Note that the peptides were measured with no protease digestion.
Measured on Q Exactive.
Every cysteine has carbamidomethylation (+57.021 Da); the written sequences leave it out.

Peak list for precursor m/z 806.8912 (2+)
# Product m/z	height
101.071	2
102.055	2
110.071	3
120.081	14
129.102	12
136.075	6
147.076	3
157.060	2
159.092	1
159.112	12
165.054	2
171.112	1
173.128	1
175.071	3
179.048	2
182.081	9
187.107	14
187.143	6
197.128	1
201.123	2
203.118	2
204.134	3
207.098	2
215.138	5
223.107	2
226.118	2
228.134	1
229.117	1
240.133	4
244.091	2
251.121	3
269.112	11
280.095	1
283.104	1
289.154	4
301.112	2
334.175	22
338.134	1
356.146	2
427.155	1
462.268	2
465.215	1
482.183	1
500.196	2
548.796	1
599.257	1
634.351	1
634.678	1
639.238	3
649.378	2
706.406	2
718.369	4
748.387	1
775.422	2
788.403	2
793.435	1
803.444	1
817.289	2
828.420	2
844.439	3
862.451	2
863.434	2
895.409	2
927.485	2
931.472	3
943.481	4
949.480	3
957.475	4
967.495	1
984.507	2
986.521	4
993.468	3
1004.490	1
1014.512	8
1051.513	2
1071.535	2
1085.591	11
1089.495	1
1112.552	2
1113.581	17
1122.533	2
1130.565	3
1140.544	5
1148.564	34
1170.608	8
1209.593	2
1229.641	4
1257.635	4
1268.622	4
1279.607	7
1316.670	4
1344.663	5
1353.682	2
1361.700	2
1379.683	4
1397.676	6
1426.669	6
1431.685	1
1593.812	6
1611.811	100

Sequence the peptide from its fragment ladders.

The precursor has m/z 806.8912 and charge 2+, which gives a neutral mass of 1611.768 Da.

The y ions, taken from the C-terminus, build up from water plus a proton (19.018):
y1 182.081: +163.063 = Y
y2 269.112: +87.031 = S
y3 356.146: +87.034 = S
y5 500.196: +144.050 = a mass that would fit G + S
y6 599.257: +99.061 = V
y 895.409: +296.152 = residues not identified by this step
y 1051.513: +156.104 = R
y 1148.564: +97.051 = P
y 1279.607: +131.043 = M
y 1426.669: +147.062 = F
From the final y ion to the whole peptide (MH+): 186.11 = a mass that would fit S + V

From a start of one proton (1.007), the b ions read from the N-terminal end:
b2 187.107: +186.100 = a mass that would fit S + V
b3 334.175: +147.068 = F
b4 465.215: +131.040 = M
b6 718.369: +253.154 = a mass that would fit P + R
b8 943.481: +225.112 = a mass that would fit P + Q
b9 1014.512: +71.031 = A
b10 1113.581: +99.069 = V
b11 1170.608: +57.027 = G
b12 1257.635: +87.027 = S
b13 1344.663: +87.028 = S
b14 1431.685: +87.022 = S
Going from the last b ion to the whole peptide (MH+ minus water): 163.08 = Y

Sequence with mass gaps: <186.100>FMPR<225.112>AVGSSSY.

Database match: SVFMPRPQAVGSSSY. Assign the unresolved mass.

SV accounts for the 186.100 gap (calc. 186.100).
PQ accounts for the 225.112 gap (calc. 225.111).
The whole peptide comes to 1611.772 Da, against 1611.768 measured.

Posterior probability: 0.99
Fragment assignments:
101.071 imm Q
120.081 imm F
136.075 imm Y
147.076 internal SS-CO
157.060 internal SS-H2O
159.112 a2
171.112 internal AV
175.071 internal SS
182.081 y1
187.107 b2
226.118 internal PQ
228.134 internal AVG
269.112 y2
334.175 b3
338.134 y3-H2O
356.146 y3
465.215 b4
482.183 y5-H2O
500.196 y5
599.257 y6
649.378 internal PRPQAV
718.369 b6
895.409 y9
943.481 b8
986.521 a9
1014.512 b9
1051.513 y10
1085.591 a10
1113.581 b10
1130.565 y11-H2O
1148.564 y11
1170.608 b11
1229.641 a12
1257.635 b12
1279.607 y12
1316.670 a13
1344.663 b13
1426.669 y13
1431.685 b14